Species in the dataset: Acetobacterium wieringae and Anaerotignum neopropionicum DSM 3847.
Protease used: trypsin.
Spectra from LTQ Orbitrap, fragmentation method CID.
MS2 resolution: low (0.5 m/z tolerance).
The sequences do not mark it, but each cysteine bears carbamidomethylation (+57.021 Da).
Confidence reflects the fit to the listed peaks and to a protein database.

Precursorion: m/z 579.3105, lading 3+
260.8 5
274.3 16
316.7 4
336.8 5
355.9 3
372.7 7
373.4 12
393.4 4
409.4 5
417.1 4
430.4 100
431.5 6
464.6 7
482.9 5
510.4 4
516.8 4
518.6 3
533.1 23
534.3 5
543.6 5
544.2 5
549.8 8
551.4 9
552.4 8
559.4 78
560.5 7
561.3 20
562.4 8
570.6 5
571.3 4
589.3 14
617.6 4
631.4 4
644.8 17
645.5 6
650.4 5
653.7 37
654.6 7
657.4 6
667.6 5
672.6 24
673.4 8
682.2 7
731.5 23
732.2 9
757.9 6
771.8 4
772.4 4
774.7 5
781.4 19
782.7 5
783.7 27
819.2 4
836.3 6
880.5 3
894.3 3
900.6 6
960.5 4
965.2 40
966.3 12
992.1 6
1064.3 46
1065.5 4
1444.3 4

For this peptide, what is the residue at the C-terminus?
Arginine [R].

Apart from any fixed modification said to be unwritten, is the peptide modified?
No modification to report.

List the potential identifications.
1. AVYNTTWEVLEGVVR (confidence 90%)

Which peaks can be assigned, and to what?
ion	m/z
y2	274.3
y6 2+	336.8
y3	373.4
y4	430.4
y4 isotope	431.5
b9 2+	533.1
y5	559.4
y5 isotope	560.5
b10 2+	589.3
y11 2+ or b11-H2O 2+	644.8
b6	650.4
b11 2+	653.7
y6	672.6
b13 2+	732.2
b14 2+	781.4
y13 2+	783.7
y8	900.6
b8	965.2
b8 isotope	966.3

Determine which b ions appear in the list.
b6, b8, b9, b10, b11, b13 and b14.

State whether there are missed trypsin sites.
No missed cleavages.

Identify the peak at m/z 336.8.
Identity of m/z 336.8: y6 2+ - the last 6 residues (LEGVVR), charge 2+.